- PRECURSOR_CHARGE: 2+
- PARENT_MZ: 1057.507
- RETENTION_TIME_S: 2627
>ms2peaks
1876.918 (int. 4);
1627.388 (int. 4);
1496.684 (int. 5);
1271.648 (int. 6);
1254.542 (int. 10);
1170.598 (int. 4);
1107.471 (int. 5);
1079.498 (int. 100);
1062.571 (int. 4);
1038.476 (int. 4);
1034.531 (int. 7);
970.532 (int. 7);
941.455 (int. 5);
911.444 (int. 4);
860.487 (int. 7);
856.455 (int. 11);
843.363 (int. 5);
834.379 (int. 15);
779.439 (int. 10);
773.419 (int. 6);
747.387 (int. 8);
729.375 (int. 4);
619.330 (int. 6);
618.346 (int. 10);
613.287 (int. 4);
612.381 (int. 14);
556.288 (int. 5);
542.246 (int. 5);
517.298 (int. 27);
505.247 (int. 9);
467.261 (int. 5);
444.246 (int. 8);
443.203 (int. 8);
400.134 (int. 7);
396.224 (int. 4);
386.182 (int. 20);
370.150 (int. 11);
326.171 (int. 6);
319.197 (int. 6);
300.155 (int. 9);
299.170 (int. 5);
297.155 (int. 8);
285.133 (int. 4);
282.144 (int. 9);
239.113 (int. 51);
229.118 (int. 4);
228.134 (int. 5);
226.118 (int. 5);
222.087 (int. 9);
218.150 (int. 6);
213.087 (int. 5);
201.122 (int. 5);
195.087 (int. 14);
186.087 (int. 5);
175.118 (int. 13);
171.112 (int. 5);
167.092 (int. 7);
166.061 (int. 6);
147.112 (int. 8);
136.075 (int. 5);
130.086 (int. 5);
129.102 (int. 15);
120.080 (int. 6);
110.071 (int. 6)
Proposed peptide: THFGLGN(deam)DTYFIETPTTAK 95%
Calculated monoisotopic mass: 2113.0004 Da | Backbone bonds with an ion: 14 of 18
Fragment ions:
110.071: immonium H
120.080: immonium F
129.102: y1-H2O
130.086: y1-NH3
136.075: immonium Y
147.112: y1
201.122: y2-NH3
218.150: y2
228.134: internal GLG
239.113: b2
282.144: internal TPT-H2O
300.155: internal TPT
319.197: y3
386.182: b3
443.203: b4
517.298: y5
556.288: b5
618.346: y6
729.375: y7-H2O
747.387: y7
843.363: b8
1107.471: b10
1170.598: y10
1254.542: b11
1271.648: y11

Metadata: Source species: Prevotella intermedia ATCC 25611 = DSM 20706. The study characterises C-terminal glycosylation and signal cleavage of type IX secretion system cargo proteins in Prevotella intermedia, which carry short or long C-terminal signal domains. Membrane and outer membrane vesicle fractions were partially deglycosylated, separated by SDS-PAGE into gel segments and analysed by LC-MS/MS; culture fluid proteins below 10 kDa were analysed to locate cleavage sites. Experimental condition: strain: ATCC 25611; medium: brain-heart infusion and tryptic soy broth with hemin, vitamin K and cysteine; time: 24 h growth. Digestion enzyme: trypsin. Acquisition was done on Orbitrap Fusion Lumos.